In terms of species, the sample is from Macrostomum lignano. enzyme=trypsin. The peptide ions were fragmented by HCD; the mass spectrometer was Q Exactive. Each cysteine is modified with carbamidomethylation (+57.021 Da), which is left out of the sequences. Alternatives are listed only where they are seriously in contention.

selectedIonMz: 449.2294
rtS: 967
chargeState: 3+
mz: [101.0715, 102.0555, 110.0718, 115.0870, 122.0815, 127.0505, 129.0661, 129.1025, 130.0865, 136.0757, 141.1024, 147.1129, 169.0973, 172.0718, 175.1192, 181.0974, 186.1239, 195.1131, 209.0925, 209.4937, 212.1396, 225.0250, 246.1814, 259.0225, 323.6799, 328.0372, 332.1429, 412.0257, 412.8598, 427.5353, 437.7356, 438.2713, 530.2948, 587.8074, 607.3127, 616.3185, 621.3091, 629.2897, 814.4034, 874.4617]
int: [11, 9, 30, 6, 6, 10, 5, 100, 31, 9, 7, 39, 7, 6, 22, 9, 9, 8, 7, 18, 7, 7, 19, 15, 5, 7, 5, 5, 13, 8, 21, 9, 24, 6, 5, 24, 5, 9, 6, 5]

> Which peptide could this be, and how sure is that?
NGDGKLDRDEVK
Match probability: 99%

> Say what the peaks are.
[(147.1129, "y1"), (246.1814, "y2"), (323.6799, "y5 2+"), (874.4617, "y7"), (437.7356, "y7 2+"), (530.2948, "y9 2+"), (587.8074, "y10 2+"), (616.3185, "y11 2+"), (172.0718, "b2"), (129.1025, "y1-H2O"), (130.0865, "y1-NH3"), (607.3127, "y11-H2O 2+"), (102.0555, "immonium E")]